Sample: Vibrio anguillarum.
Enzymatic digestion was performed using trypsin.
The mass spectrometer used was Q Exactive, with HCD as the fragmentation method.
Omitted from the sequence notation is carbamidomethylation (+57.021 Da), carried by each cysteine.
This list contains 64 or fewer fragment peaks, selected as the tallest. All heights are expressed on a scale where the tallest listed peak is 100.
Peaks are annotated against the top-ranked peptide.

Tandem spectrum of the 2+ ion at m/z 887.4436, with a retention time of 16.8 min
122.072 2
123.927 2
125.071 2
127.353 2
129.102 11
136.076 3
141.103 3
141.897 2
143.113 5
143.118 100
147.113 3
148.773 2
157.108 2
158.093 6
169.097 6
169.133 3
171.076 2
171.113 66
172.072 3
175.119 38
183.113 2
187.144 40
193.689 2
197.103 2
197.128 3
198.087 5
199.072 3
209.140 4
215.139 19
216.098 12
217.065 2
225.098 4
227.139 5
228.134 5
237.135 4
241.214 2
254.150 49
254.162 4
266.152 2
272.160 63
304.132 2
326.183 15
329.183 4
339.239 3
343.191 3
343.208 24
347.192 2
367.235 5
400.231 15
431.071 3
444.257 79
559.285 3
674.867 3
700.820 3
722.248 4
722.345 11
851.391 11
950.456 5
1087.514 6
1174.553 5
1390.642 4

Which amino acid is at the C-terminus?
R, that is, arginine.

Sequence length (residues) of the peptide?
The peptide has 16 residues.

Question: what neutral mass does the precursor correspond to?
(m/z − 1.00728) × 2 = 1772.873 Da.

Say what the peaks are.
y1 +R at 175.119, y3 +PA at 343.208, y4 +T at 444.257, y5 +D at 559.285, y6 +Y at 722.345, y7 +E at 851.391, y8 +V at 950.456, y9 +H at 1087.514, y10 +S at 1174.553, b2 +GI at 171.113, b3 +T at 272.160, y1-H2O at 157.108, y1-NH3 at 158.093, y3-NH3 at 326.183, b3-H2O at 254.150, b4-H2O at 367.235, a2 at 143.118, PA-CO internal at 141.103, PA internal at 169.097, IT-CO internal at 187.144, SH-CO internal at 197.103, IT-H2O internal at 197.128, NT-H2O internal at 198.087, HV-CO internal at 209.140, IT internal at 215.139, NT internal at 216.098, SH internal at 225.098, IN internal at 228.134, HV internal at 237.135, TIN internal at 329.183, immonium Y at 136.076

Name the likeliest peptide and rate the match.
  GITINTSHVEYDTPAR | very strong